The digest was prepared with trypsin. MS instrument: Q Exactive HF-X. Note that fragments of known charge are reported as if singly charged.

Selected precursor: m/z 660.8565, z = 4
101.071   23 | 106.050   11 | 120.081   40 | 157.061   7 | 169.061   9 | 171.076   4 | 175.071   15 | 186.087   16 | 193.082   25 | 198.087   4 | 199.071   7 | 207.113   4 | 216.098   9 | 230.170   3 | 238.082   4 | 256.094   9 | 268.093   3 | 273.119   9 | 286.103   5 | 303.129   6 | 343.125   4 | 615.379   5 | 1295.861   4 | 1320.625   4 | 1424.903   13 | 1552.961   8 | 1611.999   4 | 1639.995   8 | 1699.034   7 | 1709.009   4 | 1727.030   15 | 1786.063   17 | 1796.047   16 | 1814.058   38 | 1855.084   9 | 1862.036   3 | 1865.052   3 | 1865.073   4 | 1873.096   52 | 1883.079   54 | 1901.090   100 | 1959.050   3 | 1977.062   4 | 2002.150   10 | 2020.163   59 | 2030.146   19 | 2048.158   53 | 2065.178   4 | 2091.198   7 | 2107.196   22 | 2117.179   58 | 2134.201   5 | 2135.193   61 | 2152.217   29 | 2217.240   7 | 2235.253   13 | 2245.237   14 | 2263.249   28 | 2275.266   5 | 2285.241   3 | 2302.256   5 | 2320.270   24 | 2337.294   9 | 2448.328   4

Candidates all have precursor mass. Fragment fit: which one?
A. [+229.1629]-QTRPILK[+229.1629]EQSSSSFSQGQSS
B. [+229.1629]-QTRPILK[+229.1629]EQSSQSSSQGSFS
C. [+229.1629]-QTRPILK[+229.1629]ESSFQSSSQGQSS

A, peptide [+229.1629]-QTRPILK[+229.1629]EQSSSSFSQGQSS.

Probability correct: 99%
What each peak is: {"101.071": "immonium Q", "106.050": "y1+", "120.081": "immonium F", "175.071": "y2-H2O+", "186.087": "internal QG", "193.082": "y2+", "198.087": "internal QS-H2O", "216.098": "internal QS", "230.170": "whole tag", "273.119": "internal SQG", "303.129": "y3-H2O+", "615.379": "b3+", "1295.861": "b7+", "1424.903": "b8+", "1552.961": "b9+", "1611.999": "a10+", "1639.995": "b10+", "1699.034": "a11+", "1709.009": "b11-H2O+", "1727.030": "b11+", "1786.063": "a12+", "1796.047": "b12-H2O+", "1814.058": "b12+", "1873.096": "a13+", "1883.079": "b13-H2O+", "1901.090": "b13+", "2020.163": "a14+", "2030.146": "b14-H2O+", "2048.158": "b14+", "2107.196": "a15+", "2117.179": "b15-H2O+", "2135.193": "b15+", "2235.253": "a16+", "2245.237": "b16-H2O+", "2263.249": "b16+", "2302.256": "b17-H2O+", "2320.270": "b17+", "2448.328": "b18+"}